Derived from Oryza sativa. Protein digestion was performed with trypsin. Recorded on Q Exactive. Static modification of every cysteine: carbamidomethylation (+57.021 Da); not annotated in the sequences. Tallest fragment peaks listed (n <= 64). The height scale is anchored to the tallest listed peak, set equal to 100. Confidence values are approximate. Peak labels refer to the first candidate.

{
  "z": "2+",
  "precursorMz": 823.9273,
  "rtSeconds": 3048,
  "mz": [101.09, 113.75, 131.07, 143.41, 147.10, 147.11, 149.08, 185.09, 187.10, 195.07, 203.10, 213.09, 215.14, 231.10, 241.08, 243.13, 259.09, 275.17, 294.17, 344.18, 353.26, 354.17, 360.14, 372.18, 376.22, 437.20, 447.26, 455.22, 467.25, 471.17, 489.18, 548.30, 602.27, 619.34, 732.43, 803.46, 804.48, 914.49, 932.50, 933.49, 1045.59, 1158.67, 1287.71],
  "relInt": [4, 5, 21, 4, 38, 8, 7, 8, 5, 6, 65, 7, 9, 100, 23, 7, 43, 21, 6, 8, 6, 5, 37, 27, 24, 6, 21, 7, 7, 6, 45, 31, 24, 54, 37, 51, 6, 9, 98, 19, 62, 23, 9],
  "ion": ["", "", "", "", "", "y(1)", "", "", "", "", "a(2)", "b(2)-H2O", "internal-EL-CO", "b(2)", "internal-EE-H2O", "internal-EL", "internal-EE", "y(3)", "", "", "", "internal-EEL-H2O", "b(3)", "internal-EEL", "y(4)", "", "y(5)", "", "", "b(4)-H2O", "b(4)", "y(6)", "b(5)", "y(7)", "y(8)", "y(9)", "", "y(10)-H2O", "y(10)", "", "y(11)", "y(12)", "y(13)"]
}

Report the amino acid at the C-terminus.
Lysine (K)

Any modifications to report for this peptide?
No modifications to list.

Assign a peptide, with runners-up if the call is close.
TEEELIEAIATATGAK
Probability: 0.99

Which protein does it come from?
Pyruvate decarboxylase 1 (PDC1, Q0DHF6), residues 552 to 567; the same sequence is also encoded elsewhere (other genes: 1).

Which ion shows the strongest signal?
m/z: 231.10 | Ion: b(2) | Description: the first 2 residues (TE), charge 1+

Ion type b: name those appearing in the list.
b2, b3, b4 and b5.

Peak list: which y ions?
y1, y3, y4, y5, y6, y7, y8, y9, y10, y11, y12 and y13.